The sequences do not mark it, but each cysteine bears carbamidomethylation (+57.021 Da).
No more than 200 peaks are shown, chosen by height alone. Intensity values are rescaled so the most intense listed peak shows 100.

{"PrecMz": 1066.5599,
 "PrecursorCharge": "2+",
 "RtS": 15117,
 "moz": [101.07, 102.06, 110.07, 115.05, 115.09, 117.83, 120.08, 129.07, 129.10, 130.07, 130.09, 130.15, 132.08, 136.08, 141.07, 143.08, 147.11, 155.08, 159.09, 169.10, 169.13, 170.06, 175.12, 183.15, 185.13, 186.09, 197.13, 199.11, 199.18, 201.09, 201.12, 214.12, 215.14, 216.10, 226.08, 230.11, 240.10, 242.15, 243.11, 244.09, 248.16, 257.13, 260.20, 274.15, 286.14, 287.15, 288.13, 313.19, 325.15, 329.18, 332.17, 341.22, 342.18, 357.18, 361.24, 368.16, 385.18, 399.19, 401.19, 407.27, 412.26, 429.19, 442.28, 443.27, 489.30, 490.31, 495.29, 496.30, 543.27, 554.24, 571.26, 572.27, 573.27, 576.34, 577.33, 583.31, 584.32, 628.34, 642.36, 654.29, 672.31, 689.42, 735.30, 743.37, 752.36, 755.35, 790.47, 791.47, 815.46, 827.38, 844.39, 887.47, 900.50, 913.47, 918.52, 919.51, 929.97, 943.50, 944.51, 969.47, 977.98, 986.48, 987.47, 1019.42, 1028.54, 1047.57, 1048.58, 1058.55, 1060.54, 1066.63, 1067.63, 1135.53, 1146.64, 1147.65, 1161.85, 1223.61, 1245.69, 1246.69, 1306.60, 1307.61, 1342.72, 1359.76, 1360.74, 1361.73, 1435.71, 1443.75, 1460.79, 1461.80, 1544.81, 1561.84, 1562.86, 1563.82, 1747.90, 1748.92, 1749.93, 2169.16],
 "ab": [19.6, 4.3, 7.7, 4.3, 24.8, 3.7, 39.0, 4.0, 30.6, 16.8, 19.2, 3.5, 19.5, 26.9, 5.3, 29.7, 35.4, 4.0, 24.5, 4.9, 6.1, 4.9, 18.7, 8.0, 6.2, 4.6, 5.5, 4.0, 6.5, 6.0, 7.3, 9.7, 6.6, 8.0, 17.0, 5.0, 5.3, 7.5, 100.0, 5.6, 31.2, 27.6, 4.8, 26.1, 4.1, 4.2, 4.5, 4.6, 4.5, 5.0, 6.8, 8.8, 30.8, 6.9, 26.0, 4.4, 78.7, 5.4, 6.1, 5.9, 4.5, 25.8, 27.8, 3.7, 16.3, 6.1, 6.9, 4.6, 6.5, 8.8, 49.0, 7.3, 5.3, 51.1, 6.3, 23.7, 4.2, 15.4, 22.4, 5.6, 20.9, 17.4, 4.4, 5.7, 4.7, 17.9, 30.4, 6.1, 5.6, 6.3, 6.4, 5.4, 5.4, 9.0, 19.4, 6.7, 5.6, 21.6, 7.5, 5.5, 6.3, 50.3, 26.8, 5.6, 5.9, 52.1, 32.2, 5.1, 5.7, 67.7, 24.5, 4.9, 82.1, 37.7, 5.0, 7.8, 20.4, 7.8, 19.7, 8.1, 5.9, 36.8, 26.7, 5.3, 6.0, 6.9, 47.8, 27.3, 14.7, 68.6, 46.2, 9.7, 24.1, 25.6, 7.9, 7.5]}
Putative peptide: (+43.01)-VNQWTTNVVEQTLSQLTK [confident, 99%]
Formula: C92H150N26O32
Error: +6.7 ppm
Explained intensity: 61%
Bonds covered: 17 of 17
Source protein: Dynein light chain Tctex-type 1 (DYNLT1, P63172)
Location: 39-56
Neutral mass: 2131.105 Da
Order taken from the database: none
Fragment ions: 101.07 (imm. Q) | 102.06 (imm. E) | 115.09 (a1) | 129.10 (y1-H2O) | 130.09 (y1-NH3) | 143.08 (b1) | 147.11 (y1) | 159.09 (imm. W) | 197.13 (internal-TL-H2O) | 201.12 (internal-LS) | 214.12 (internal-NV) | 215.14 (internal-TL) | 216.10 (internal-TN) | 230.11 (internal-QT) | 240.10 (b2-NH3) | 242.15 (internal-QL) | 243.11 (internal-NQ) | 248.16 (y2) | 257.13 (b2) | 288.13 (internal-WT) | 313.19 (internal-NVV) | 329.18 (internal-LSQ) | 357.18 (internal-VEQ) | 361.24 (y3) | 368.16 (b3-NH3) | 385.18 (b3) | 429.19 (internal-NQW) | 489.30 (y4) | 490.31 (y4 iso1) | 543.27 (a4) | 554.24 (b4-NH3) | 571.26 (b4) | 572.27 (b4 iso1) | 573.27 (b4 iso2) | 576.34 (y5) | 654.29 (b5-H2O) | 672.31 (b5) | 689.42 (y6) | 755.35 (b6-H2O) | 790.47 (y7) | 791.47 (y7 iso1) | 900.50 (y8-H2O) | 918.52 (y8) | 929.97 (y16-NH3++) | 986.48 (b8) | 1047.57 (y9) | 1048.58 (y9 iso1) | 1146.64 (y10) | 1147.65 (y10 iso1) | 1245.69 (y11) | 1246.69 (y11 iso1) | 1342.72 (y12-NH3) | 1359.76 (y12) | 1443.75 (y13-NH3) | 1460.79 (y13) | 1461.80 (y13 iso1) | 1544.81 (y14-NH3) | 1561.84 (y14) | 1747.90 (y15)

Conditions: The material is from Homo sapiens. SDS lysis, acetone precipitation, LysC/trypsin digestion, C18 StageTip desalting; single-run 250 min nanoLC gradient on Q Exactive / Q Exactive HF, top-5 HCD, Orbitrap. Conditions of this sample: material: cell line; strain: IGROV1. The sample was digested using trypsin. Frag. method: HCD.